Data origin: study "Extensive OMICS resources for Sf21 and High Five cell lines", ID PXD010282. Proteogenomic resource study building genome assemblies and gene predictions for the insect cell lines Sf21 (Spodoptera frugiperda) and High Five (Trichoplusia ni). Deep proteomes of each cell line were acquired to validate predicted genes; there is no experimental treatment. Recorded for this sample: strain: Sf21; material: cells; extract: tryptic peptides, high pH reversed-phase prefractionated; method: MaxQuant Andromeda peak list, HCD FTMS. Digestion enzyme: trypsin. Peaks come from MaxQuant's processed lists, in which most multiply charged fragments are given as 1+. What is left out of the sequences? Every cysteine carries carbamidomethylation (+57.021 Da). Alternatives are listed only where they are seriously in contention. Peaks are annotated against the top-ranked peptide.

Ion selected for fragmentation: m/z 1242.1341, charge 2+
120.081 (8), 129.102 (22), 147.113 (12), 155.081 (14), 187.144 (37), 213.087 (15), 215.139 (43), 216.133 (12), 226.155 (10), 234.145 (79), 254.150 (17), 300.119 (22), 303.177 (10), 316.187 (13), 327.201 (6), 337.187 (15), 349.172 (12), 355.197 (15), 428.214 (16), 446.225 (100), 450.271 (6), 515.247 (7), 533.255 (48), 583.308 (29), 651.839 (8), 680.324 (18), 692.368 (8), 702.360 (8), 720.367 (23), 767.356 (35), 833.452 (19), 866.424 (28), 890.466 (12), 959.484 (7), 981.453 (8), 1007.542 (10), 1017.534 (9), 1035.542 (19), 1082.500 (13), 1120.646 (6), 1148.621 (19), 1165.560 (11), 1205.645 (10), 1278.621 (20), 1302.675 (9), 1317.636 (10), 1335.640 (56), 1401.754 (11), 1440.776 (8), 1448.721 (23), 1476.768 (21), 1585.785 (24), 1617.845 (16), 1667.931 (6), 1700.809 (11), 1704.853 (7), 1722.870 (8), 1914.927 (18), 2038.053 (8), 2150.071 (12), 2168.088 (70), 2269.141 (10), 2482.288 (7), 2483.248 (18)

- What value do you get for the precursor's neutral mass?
  2482.254 Da, where the mass equals 2 times (m/z − 1.00728).

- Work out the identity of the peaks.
  y1 +K at 147.113, y2 +S at 234.145, y3 +D at 349.172, y4 +P at 446.225, y5 +S at 533.255, y6 +F at 680.324, y7 +S at 767.356, y8 +V at 866.424, y9 +D at 981.453, y10 +T at 1082.500, y12 +PV at 1278.621, y13 +G at 1335.640, y14 +L at 1448.721, y15 +H at 1585.785, y16 +D at 1700.809, y18 +TL at 1914.927, y21 +PGV at 2168.088, y22 +T at 2269.141, b2 +TL at 215.139, b3 +T at 316.187, b10 at 1035.542, b11 +L at 1148.621, b12 +G at 1205.645, b16 at 1617.845, b20 at 2038.053, y1-H2O at 129.102, y2-H2O at 216.133, y4-H2O at 428.214, y5-H2O at 515.247, y13-H2O at 1317.636, y21-H2O at 2150.071, b10-H2O at 1017.534, a2 at 187.144, p at 2483.248, internal PG at 155.081, internal PD at 213.087, internal PGV at 254.150, internal SPD at 300.119, internal TPGV at 355.197, internal PGVTLD at 583.308, imm. F at 120.081

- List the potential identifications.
    TLTPGVTLDHLGPVTDVSFSPDSK (prob. 99%)

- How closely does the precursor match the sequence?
  The computed m/z is 1242.1368; the error is therefore -2.2 ppm.